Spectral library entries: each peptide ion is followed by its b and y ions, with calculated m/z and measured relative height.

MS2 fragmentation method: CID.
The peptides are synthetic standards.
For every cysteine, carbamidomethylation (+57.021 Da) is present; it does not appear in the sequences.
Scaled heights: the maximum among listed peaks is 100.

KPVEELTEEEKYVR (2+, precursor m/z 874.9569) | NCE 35
[
- {274.187, 1.2%} y2
- {325.223, 2.5%} b3
- {437.251, 11.1%} y3
- {454.266, 2.5%} b4
- {565.346, 23.5%} y4
- {583.309, 7.4%} b5
- {648.328, 3.7%} y10++
- {694.388, 14.8%} y5
- {696.393, 12.3%} b6
- {712.849, 11.1%} y11++
- {762.383, 18.5%} y12++
- {787.901, 2.5%} b13++
- {797.440, 6.2%} b7
- {810.909, 100.0%} y13++
- {823.431, 24.7%} y6
- {926.483, 8.6%} b8
- {952.473, 17.3%} y7
- {1053.521, 45.7%} y8
- {1055.526, 8.6%} b9
- {1166.605, 32.1%} y9
- {1184.568, 16.1%} b10
- {1295.648, 22.2%} y10
- {1312.663, 7.4%} b11
- {1424.690, 38.3%} y11
- {1475.726, 2.5%} b12
- {1523.759, 14.8%} y12
- {1574.795, 6.2%} b13
- {1620.812, 11.1%} y13
]

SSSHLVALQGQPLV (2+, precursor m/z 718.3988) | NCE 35
[
- {231.170, 1.0%} y2
- {328.223, 50.0%} y3
- {456.282, 2.0%} y4
- {512.246, 4.0%} b5
- {513.303, 6.0%} y5
- {554.791, 4.0%} b11++
- {603.317, 16.0%} b12++
- {611.315, 27.0%} b6
- {631.367, 3.0%} y12++
- {641.362, 33.0%} y6
- {659.859, 36.0%} b13++
- {674.883, 1.0%} y13++
- {682.352, 17.0%} b7
- {754.446, 11.0%} y7
- {795.436, 42.0%} b8
- {825.483, 21.0%} y8
- {923.495, 31.0%} b9
- {924.551, 14.0%} y9
- {980.516, 5.0%} b10
- {1108.575, 100.0%} b11
]

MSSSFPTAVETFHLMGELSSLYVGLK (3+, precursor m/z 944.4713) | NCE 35
[
- {540.212, 4.0%} b5
- {579.350, 1.0%} y5
- {692.434, 2.0%} y6
- {773.919, 3.0%} y14++
- {779.466, 4.0%} y7
- {809.350, 2.0%} b8
- {866.498, 13.0%} y8
- {897.977, 3.0%} y16++
- {908.418, 2.0%} b9
- {926.916, 5.0%} b17++
- {962.498, 4.0%} y17++
- {979.582, 2.0%} y9
- {1012.032, 6.0%} y18++
- {1026.974, 2.0%} b19++
- {1047.551, 2.0%} y19++
- {1098.074, 4.0%} y20++
- {1138.509, 2.0%} b11
- {1146.601, 100.0%} y21++
- {1165.646, 4.0%} y11
- {1220.135, 14.0%} y22++
- {1263.651, 5.0%} y23++
- {1296.687, 2.0%} y12
- {1307.167, 13.0%} y24++
- {1350.683, 7.0%} y25++
]

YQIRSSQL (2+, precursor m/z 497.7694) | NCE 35
[
- {260.160, 5.0%} y2
- {292.129, 67.0%} b2
- {347.193, 2.0%} y3
- {368.193, 5.0%} b6++
- {405.213, 15.0%} b3
- {416.238, 6.0%} y7++
- {432.222, 95.0%} b7++
- {434.225, 7.0%} y4
- {561.314, 17.0%} b4
- {590.326, 34.0%} y5
- {648.346, 6.0%} b5
- {703.410, 100.0%} y6
- {735.378, 14.0%} b6
- {831.468, 3.0%} y7
- {863.437, 21.0%} b7
]

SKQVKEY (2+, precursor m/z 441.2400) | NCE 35
[
- {182.081, 24.0%} y1
- {216.134, 60.0%} b2
- {222.134, 4.0%} b4++
- {286.182, 2.0%} b5++
- {311.124, 9.0%} y2
- {333.676, 2.0%} y5++
- {344.193, 25.0%} b3
- {350.703, 28.0%} b6++
- {397.724, 18.0%} y6++
- {538.287, 51.0%} y4
- {571.356, 27.0%} b5
- {666.346, 100.0%} y5
- {700.399, 19.0%} b6
]

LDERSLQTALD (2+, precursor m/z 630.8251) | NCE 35
[
- {229.118, 1.0%} b2
- {247.129, 11.0%} y2
- {318.166, 2.0%} y3
- {419.214, 8.0%} y4
- {452.248, 1.0%} y8++
- {472.246, 2.0%} b8++
- {507.764, 49.0%} b9++
- {514.262, 6.0%} b4
- {516.770, 1.0%} y9++
- {547.272, 8.0%} y5
- {564.306, 100.0%} b10++
- {574.283, 9.0%} y10++
- {601.294, 3.0%} b5
- {714.378, 6.0%} b6
- {747.388, 2.0%} y7
- {842.437, 22.0%} b7
- {943.484, 9.0%} b8
- {1014.521, 43.0%} b9
- {1032.532, 2.0%} y9
]

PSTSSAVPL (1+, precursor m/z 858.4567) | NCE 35
[
- {286.140, 1.0%} b3
- {373.172, 2.0%} b4
- {460.204, 2.0%} b5
- {531.241, 16.0%} b6
- {630.309, 100.0%} b7
- {727.362, 3.0%} b8
]

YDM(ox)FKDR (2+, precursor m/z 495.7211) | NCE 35
[
- {175.119, 48.0%} y1
- {279.098, 12.0%} b2
- {290.146, 12.0%} y2
- {356.676, 100.0%} y5++
- {414.189, 36.0%} y6++
- {418.241, 20.0%} y3
- {426.133, 16.0%} b3
- {565.309, 32.0%} y4
- {573.201, 4.0%} b4
- {701.296, 4.0%} b5
- {712.345, 16.0%} y5
- {816.323, 76.0%} b6
- {827.372, 4.0%} y6
]

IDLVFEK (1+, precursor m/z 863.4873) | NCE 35
[
- {276.155, 3.0%} y2
- {342.202, 8.0%} b3
- {423.224, 43.0%} y3
- {441.271, 4.0%} b4
- {522.292, 12.0%} y4
- {588.339, 7.0%} b5
- {635.376, 100.0%} y5
- {717.382, 9.0%} b6
- {750.403, 3.0%} y6
]

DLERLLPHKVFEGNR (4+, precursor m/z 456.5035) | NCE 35
[
- {229.118, 3.0%} b2
- {314.177, 6.0%} b5++
- {346.183, 6.0%} y3
- {361.861, 45.0%} y9+++
- {370.719, 12.0%} b6++
- {399.556, 2.0%} y10+++
- {425.233, 3.0%} y7++
- {437.251, 4.0%} y11+++
- {475.226, 3.0%} y4
- {487.775, 2.0%} b8++
- {489.284, 5.0%} y12+++
- {493.762, 13.0%} y8++
- {512.284, 2.0%} b13+++
- {514.262, 5.0%} b4
- {542.288, 100.0%} y9++
- {569.993, 3.0%} y14+++
- {598.830, 1.0%} y10++
- {622.294, 3.0%} y5
- {627.346, 28.0%} b5
- {721.363, 5.0%} y6
- {740.430, 9.0%} b6
- {849.458, 6.0%} y7
]

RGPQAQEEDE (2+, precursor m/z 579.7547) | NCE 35
[
- {214.130, 2.0%} b2
- {263.087, 39.0%} y2
- {311.183, 1.0%} b3
- {384.193, 4.0%} b7++
- {392.130, 10.0%} y3
- {439.241, 35.0%} b4
- {448.715, 15.0%} b8++
- {506.228, 100.0%} b9++
- {510.278, 32.0%} b5
- {521.173, 29.0%} y4
- {638.337, 70.0%} b6
- {649.231, 18.0%} y5
- {720.268, 25.0%} y6
- {767.379, 49.0%} b7
- {896.422, 85.0%} b8
- {945.380, 4.0%} y8
- {1011.449, 45.0%} b9
]

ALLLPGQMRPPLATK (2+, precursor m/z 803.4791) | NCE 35
[
- {248.160, 1.0%} y2
- {298.213, 19.0%} b3
- {319.198, 1.0%} y3
- {411.297, 4.0%} b4
- {457.268, 1.0%} y8++
- {521.297, 1.0%} y9++
- {587.842, 2.0%} b11++
- {598.334, 66.0%} y11++
- {626.387, 13.0%} y6
- {644.384, 2.0%} b12++
- {654.876, 25.0%} y12++
- {679.902, 3.0%} b13++
- {693.429, 3.0%} b7
- {711.419, 16.0%} y13++
- {730.426, 7.0%} b14++
- {767.961, 5.0%} y14++
- {782.488, 10.0%} y7
- {824.470, 2.0%} b8
- {913.529, 5.0%} y8
- {980.571, 18.0%} b9
- {1041.587, 3.0%} y9
- {1098.609, 5.0%} y10
- {1174.677, 2.0%} b11
- {1195.662, 100.0%} y11
- {1287.761, 3.0%} b12
- {1308.746, 6.0%} y12
- {1358.798, 4.0%} b13
- {1459.845, 4.0%} b14
]